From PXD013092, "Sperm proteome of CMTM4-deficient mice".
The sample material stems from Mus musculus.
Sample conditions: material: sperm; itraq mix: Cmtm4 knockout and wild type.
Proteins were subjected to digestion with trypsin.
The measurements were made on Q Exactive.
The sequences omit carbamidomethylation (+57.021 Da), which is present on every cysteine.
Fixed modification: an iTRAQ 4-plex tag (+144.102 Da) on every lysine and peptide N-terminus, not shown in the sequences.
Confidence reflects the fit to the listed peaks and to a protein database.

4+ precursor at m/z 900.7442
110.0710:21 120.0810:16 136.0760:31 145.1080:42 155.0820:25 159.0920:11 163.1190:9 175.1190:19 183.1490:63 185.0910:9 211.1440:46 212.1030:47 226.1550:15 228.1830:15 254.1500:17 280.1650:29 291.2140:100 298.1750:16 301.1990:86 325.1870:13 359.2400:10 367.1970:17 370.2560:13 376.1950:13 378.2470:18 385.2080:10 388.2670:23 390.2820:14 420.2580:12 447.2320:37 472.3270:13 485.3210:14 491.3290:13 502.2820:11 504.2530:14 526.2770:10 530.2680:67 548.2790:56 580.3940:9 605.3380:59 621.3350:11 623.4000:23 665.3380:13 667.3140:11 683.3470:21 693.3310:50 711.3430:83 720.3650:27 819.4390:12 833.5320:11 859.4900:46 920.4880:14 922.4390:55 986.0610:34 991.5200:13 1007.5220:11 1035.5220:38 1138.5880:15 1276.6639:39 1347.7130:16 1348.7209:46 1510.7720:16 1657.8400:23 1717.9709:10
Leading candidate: SSGATYPNIPLSSPLPGVPKPIFATVDGQEK - 99%
Precursor error: -3.8 ppm | Intensity explained: 72% | Cleavages seen: 17 of 30 | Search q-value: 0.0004 | Species: Mus musculus | Peptide ends: one end was not made by the enzyme
Annotated peaks:
110.0710 21 ?
120.0810 16 immonium F
136.0760 31 immonium Y
145.1080 42 whole tag
155.0820 25 internal PG
159.0920 11 ?
163.1190 9 ?
175.1190 19 ?
183.1490 63 internal IP-CO
185.0910 9 internal SP
211.1440 46 internal IP
212.1030 47 internal PN
226.1550 15 ?
228.1830 15 ?
254.1500 17 internal PGV
280.1650 29 internal PLS-H2O
291.2140 100 y1
298.1750 16 internal PLS
301.1990 86 ?
325.1870 13 internal PNI
359.2400 10 ?
367.1970 17 ?
370.2560 13 internal PK
376.1950 13 b3
378.2470 18 ?
385.2080 10 internal PLSS
388.2670 23 ?
390.2820 14 ?
420.2580 12 y2
447.2320 37 b4
472.3270 13 ?
485.3210 14 ?
491.3290 13 ?
502.2820 11 ?
504.2530 14 ?
526.2770 10 ?
530.2680 67 b5-H2O
548.2790 56 b5
580.3940 9 internal PKPI
605.3380 59 y4
621.3350 11 ?
623.4000 23 internal PGVPK
665.3380 13 ?
667.3140 11 ?
683.3470 21 a6
693.3310 50 b6-H2O
711.3430 83 b6
720.3650 27 y5
819.4390 12 y6
833.5320 11 ?
859.4900 46 y13²⁺
920.4880 14 y7
922.4390 55 b8
986.0610 34 y16²⁺
991.5200 13 y8
1007.5220 11 a9
1035.5220 38 b9
1138.5880 15 y9
1276.6639 39 ?
1347.7130 16 ?
1348.7209 46 y11
1510.7720 16 ?
1657.8400 23 ?
1717.9709 10 y13